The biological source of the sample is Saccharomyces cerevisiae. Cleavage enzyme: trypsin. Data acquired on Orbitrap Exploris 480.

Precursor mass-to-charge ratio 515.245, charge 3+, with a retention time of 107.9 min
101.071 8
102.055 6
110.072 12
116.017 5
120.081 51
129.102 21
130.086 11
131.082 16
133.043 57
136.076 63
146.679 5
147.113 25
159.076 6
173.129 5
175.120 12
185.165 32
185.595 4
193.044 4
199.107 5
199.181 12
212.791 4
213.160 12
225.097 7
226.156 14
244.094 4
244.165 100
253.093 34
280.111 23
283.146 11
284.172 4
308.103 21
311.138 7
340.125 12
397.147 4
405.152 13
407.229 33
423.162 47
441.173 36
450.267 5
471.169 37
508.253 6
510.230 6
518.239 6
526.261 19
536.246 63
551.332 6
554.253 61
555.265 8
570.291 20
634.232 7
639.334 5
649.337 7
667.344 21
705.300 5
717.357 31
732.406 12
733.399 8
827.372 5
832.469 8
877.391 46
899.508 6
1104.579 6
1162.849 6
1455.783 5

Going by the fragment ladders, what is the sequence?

Neutral precursor mass: 1542.713 Da, from m/z 515.245 at charge 3+.

y ladder (C-terminus first), start = water + proton (19.018):
y1 147.113: +128.095 = K
y2 244.165: +97.052 = P
y3 407.229: +163.064 = Y
y4 570.291: +163.062 = Y
y5 717.357: +147.066 = F
y6 877.391: +160.034 = C(+57.02)
What is left from the last y ion to MH+: 666.33 = a gap, not read here

b series read N-terminus first; origin at a proton (1.007):
b2 253.093: +252.086 = a gap that may be D + H (this step gives no order)
b3 340.125: +87.032 = S
b4 441.173: +101.048 = T
b5 554.253: +113.080 = L/I
b6 667.344: +113.091 = L/I
b7 827.372: +160.028 = C(+57.02)

Putting the steps together: [252.086 Da]STLLC[+57.0215]FYYPK. This is not a full sequence. L stands for leucine or isoleucine, which have the same mass.

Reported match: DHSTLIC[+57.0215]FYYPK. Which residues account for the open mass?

252.086 = DH (calculated 252.086)
Calculated mass 1542.718 Da; observed 1542.713 Da.

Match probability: 99%
Peak identities:
| m/z | ion |
|---|---|
| 147.113 | y(1) +K |
| 244.165 | y(2) +P |
| 407.229 | y(3) +Y |
| 570.291 | y(4) +Y |
| 717.357 | y(5) +F |
| 877.391 | y(6) +C[+57.0215] |
| 253.093 | b(2) +DH |
| 340.125 | b(3) +S |
| 441.173 | b(4) +T |
| 554.253 | b(5) +L |
| 667.344 | b(6) +I |
| 827.372 | b(7) +C[+57.0215] |
| 129.102 | y(1)-H2O |
| 130.086 | y(1)-NH3 |
| 226.156 | y(2)-H2O |
| 423.162 | b(4)-H2O |
| 536.246 | b(5)-H2O |
| 225.097 | a(2) |
| 526.261 | a(5) |
| 280.111 | int C[+57.0215]F-CO |
| 283.146 | int FY-CO |
| 308.103 | int C[+57.0215]F |
| 311.138 | int FY |
| 471.169 | int C[+57.0215]FY |
| 634.232 | int C[+57.0215]FYY |
| 110.072 | imm(H) |
| 120.081 | imm(F) |
| 133.043 | imm(C(cam)) |
| 136.076 | imm(Y) |